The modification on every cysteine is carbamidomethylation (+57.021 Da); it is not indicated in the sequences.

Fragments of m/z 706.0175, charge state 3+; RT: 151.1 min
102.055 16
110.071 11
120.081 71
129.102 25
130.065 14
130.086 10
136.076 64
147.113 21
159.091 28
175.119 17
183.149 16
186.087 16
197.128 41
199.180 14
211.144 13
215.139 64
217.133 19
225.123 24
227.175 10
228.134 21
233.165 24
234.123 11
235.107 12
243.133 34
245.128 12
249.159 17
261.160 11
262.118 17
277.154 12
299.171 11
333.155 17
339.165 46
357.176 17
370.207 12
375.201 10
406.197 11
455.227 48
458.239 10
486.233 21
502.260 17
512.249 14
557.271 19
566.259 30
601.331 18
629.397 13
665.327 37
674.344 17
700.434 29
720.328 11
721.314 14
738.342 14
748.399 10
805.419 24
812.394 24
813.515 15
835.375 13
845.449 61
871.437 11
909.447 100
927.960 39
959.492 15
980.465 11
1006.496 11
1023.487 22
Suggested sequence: ELNFAYLEINPFVM(+15.99)QGSK
Probability correct: 0.99
Modified residues: oxidation on M14; Calculated monoisotopic mass: 2115.0347 Da; Precursor error: -1.9 ppm; Intensity explained: 74%; Order taken from the database: E1-L2, F4-Y6, L7-E8, M14-S17
Fragment assignments: 147.113 y1, 566.259 y5, 665.327 y6, 812.394 y7, 909.447 y8, 455.227 y8^2, 1023.487 y9, 512.249 y9^2, 243.133 b2, 357.176 b3, 738.342 b6, 980.465 b8, 129.102 y1-H2O, 130.086 y1-NH3, 502.260 y5-CH4SO, 601.331 y6-CH4SO, 748.399 y7-CH4SO, 845.449 y8-CH4SO, 959.492 y9-CH4SO, 871.437 y15-H2O^2, 225.123 b2-H2O, 339.165 b3-H2O, 486.233 b4-H2O, 557.271 b5-H2O, 720.328 b6-H2O, 721.314 b6-NH3, 102.055 a1, 215.139 a2, 186.087 QG internal, 217.133 PF-CO internal, 228.134 LN internal, 234.123 NF-CO internal, 235.107 AY internal, 245.128 PF internal, 249.159 YL-CO internal, 262.118 NF internal, 277.154 YL internal, 333.155 NFA internal, 375.201 LNF internal, 406.197 YLE internal, 458.239 NPFV internal, 120.081 F immonium, 136.076 Y immonium

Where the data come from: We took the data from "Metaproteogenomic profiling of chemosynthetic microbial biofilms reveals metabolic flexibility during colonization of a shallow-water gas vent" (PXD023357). Conditions of this sample: organism: microbial mat metagenome (Epsilon- and Gammaproteobacteria); material: filamentous microbial biofilm; setting: shallow-water marine gas vent, about 3 m depth; extract: total protein, Laemmli buffer and urea, in-gel trypsin digest; method: label-free nanoLC-MS/MS, C18, Q Exactive HF, data-dependent acquisition. The digest was prepared with trypsin.